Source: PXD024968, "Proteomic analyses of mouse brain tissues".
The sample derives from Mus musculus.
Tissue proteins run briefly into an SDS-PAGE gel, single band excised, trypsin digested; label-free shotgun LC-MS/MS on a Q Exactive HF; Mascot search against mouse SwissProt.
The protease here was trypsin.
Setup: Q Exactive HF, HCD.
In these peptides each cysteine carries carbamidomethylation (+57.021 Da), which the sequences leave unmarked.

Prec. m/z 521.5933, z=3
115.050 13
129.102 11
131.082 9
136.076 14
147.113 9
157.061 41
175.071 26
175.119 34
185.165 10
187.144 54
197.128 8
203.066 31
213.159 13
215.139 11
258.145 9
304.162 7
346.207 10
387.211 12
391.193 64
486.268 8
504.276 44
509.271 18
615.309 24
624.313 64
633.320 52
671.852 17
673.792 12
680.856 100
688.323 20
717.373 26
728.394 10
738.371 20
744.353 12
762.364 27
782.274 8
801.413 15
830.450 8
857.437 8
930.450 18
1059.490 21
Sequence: SDLSRELEEISER, probability 99%
Formula: C63H107N19O27
Error: -0.2 ppm
Explained intensity: 67%
Bonds covered: 10 of 12
Precursor neutral mass: 1561.758 Da
Ion assignments:
680.856: y11^2
624.313: y10^2
391.193: y3
633.320: y5
504.276: y4
175.119: y1
203.066: b2
762.364: y6
175.071: a2
615.309: y5-H2O
1059.490: b9
688.323: b6
738.371: y12^2
930.450: b8
671.852: y11-H2O^2
801.413: b7
744.353: y6-H2O
857.437: y7-H2O
486.268: y4-H2O
304.162: y2